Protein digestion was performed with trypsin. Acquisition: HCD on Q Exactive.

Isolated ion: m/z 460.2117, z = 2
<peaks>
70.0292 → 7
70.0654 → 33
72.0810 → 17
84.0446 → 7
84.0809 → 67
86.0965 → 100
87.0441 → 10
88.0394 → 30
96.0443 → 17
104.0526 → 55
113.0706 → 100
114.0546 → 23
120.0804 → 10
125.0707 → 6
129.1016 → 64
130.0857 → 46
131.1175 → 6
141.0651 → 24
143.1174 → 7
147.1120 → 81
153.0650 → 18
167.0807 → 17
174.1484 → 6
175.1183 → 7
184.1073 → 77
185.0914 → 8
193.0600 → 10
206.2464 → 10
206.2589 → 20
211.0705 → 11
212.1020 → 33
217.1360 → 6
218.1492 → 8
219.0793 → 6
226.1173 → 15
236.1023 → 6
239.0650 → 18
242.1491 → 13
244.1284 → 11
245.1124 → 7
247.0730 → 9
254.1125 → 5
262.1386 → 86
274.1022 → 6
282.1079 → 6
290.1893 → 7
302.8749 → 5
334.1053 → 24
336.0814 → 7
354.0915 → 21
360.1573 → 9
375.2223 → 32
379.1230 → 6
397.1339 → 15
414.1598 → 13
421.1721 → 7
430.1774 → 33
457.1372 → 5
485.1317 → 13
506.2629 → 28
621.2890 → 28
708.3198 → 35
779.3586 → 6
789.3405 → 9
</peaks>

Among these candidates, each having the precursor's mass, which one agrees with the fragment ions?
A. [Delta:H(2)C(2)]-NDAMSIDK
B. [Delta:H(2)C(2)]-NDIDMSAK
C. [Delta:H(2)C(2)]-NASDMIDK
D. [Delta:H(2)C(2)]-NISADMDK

C - [Delta:H(2)C(2)]-NASDMIDK. Matched b and y ions by option: 5 for A, 4 for B, 10 for C and 4 for D.

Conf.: very likely
Assigned peaks: 84.0809: K-NH3 immonium, 86.0965: L/I immonium, 88.0394: D immonium, 104.0526: M immonium, 113.0706: a1, 129.1016: y1-H2O, 130.0857: y1-NH3, 141.0651: b1, 147.1120: y1, 184.1073: a2, 212.1020: b2, 219.0793: DM-CO internal, 244.1284: y2-H2O, 245.1124: y2-NH3, 247.0730: DM internal, 262.1386: y2, 274.1022: ASD internal, 282.1079: b3-NH3, 334.1053: SDM internal, 360.1573: DMI internal, 375.2223: y3, 397.1339: b4-NH3, 414.1598: b4, 506.2629: y4, 621.2890: y5, 708.3198: y6, 779.3586: y7